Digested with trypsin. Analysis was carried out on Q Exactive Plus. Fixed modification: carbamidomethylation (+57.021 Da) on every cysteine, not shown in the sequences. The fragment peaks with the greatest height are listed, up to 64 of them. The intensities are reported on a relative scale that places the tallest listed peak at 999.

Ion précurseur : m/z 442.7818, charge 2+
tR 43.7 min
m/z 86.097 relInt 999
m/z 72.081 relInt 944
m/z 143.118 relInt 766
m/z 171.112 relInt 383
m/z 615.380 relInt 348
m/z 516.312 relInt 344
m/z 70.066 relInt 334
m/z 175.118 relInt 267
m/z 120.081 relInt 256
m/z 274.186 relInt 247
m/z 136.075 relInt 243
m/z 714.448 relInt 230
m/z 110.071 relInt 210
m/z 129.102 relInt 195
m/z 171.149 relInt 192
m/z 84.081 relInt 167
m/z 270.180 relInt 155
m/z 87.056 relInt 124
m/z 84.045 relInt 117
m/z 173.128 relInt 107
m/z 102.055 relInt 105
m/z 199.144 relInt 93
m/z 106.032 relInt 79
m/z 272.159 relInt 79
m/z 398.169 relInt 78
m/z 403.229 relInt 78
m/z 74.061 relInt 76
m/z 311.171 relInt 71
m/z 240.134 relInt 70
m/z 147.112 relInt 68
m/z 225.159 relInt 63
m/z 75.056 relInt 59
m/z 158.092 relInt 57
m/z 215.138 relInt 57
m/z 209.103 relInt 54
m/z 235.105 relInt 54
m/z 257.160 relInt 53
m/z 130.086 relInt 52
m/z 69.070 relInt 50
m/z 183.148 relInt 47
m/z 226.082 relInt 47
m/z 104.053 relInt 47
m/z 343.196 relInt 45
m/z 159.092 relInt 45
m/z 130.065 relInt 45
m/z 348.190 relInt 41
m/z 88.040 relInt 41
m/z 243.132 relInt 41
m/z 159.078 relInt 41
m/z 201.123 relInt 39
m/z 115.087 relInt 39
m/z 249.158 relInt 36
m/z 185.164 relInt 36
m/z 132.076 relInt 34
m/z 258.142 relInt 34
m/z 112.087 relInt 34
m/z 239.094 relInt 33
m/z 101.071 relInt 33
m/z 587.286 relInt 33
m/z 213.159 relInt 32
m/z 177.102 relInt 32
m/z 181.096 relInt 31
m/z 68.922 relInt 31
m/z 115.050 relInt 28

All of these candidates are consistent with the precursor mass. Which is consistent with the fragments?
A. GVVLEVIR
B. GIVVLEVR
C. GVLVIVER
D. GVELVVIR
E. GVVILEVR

Candidate B, GIVVLEVR. The matched b and y ions number 2 for A, 8 for B, 5 for C, 1 for D and 4 for E.

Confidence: 99%
Annotated peaks: 175.118 y1+ | 274.186 y2+ | 403.229 y3+ | 516.312 y4+ | 615.380 y5+ | 714.448 y6+ | 171.112 b2+ | 270.180 b3+ | 158.092 y1-NH3+ | 257.160 y2-NH3+ | 143.118 a2+ | 171.149 VV-CO internal | 185.164 IV-CO internal | 199.144 VV internal | 213.159 IV internal | 215.138 LE-CO internal | 243.132 LE internal | 72.081 imm. V | 84.045 imm. E-H2O | 86.097 imm. L/I | 102.055 imm. E | 112.087 imm. R-NH3